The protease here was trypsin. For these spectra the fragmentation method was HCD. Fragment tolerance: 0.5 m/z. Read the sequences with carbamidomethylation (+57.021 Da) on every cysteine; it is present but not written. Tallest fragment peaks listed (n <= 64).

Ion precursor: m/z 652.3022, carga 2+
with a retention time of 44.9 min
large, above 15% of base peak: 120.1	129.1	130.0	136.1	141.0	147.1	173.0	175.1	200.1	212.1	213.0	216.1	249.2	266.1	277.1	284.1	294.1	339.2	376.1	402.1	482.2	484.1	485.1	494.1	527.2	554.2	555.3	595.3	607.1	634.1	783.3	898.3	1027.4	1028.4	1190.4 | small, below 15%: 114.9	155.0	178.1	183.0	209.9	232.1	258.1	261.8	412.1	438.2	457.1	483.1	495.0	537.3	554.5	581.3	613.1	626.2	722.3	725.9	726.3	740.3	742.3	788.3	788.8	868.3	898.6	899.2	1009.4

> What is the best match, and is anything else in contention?
IYEDGMLSYGR (prob. 0.99)

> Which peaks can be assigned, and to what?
{"175.1": "y(1)", "232.1": "y(2)", "482.2": "y(4)", "595.3": "y(5)", "726.3": "y(6)", "783.3": "y(7)", "898.3": "y(8)", "1027.4": "y(9)", "1190.4": "y(10)", "277.1": "b(2)", "1009.4": "y(9)-H2O", "249.2": "a(2)", "136.1": "imm Y", "483.1": "y(4)+i", "1028.4": "y(9)+i"}

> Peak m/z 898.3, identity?
Identity of m/z 898.3: y(8) - the last 8 residues (DGMLSYGR), charge 1+.